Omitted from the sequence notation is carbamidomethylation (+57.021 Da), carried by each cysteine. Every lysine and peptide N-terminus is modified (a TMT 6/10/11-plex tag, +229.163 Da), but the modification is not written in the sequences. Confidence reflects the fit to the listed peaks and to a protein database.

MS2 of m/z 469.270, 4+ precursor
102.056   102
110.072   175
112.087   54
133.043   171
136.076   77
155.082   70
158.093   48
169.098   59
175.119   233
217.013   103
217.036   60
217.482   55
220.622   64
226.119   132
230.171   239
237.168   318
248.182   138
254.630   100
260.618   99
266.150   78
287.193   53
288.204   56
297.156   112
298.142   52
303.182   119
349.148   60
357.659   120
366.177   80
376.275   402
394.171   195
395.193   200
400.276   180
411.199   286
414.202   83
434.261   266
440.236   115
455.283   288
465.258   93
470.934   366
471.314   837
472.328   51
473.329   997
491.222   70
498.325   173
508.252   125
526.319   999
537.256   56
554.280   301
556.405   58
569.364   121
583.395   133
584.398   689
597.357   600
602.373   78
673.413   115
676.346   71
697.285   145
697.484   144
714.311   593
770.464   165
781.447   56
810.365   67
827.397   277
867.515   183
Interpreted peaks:
ion	m/z
y1 +K	376.28
y2 +P	473.33
y2++	237.17
y3 +E	602.37
y4 +A	673.41
y5 +P	770.46
y6 +P	867.52
y6++	434.26
b1 +G	287.19
b3 +PA	455.28
b4 +A	526.32
b5 +A	597.36
a4	498.33
a5	569.36
APG internal	226.12
PPA internal	266.15
AAPG internal	297.16
PAE internal	298.14
PPAE internal	395.19
PGAAN internal	411.20
PGAANP internal	508.25
E immonium	102.06
intact tag	230.17
Proposed sequence: GPAAAPGAANPPAEPK
Confidence: 99%
Mods: only the fixed ones
Molecular formula: C78[13C]8H138N20[15N]2O24
Theoretical neutral mass: 1873.0463 Da
Bonds covered: 10 of 15
Source protein: Ubiquilin 2 (Ubqln2, D4AA63)
Position in protein: 16-31
Observed mass: 1873.051 Da

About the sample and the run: The sample was obtained from Rattus norvegicus. The sample: material: adenohypophysis; multiplexed conditions: negative control and GnRH (gonadorelin) treated. Enzymatic digestion was performed using trypsin. The measurements used Q Exactive HF as the mass spectrometer and HCD for fragmentation.